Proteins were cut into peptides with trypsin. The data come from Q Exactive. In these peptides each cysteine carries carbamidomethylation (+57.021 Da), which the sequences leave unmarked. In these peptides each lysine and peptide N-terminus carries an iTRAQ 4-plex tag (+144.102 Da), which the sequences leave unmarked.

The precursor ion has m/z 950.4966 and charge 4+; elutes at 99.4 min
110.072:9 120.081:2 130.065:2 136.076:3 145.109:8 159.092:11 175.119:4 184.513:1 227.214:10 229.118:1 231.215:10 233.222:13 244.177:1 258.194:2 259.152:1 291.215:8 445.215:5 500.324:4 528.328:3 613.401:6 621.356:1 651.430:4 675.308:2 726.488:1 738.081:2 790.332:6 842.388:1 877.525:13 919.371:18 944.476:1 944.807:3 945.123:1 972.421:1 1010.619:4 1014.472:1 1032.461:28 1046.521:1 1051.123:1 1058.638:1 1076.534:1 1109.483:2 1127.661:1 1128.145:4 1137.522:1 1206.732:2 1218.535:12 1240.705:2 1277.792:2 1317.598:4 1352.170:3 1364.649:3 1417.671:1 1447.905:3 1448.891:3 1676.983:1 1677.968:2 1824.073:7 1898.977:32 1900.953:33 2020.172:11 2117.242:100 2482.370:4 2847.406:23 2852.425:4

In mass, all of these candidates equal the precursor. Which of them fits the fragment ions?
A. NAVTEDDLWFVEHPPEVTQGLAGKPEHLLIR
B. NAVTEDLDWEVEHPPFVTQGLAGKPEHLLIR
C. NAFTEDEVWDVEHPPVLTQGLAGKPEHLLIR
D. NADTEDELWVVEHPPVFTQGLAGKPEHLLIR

NADTEDELWVVEHPPVFTQGLAGKPEHLLIR, choice D.

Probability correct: 90%
Peak identities:
* 2117.242 = y18
* 1032.461 = b8
* 919.371 = b7
* 877.525 = y7
* 1218.535 = b9
* 2020.172 = y17
* 159.092 = imm(W)
* 110.072 = imm(H)
* 145.109 = whole tag
* 1824.073 = y15
* 790.332 = b6
* 445.215 = b3
* 175.119 = y1
* 1317.598 = b10
* 2482.370 = y21
* 651.430 = y5
* 1447.905 = y12
* 1206.732 = y9
* 1277.792 = y10
* 675.308 = b5
* 120.081 = imm(F)
* 1127.661 = y19 2+
* 259.152 = b1
* 229.118 = int(VE)
* 1676.983 = y14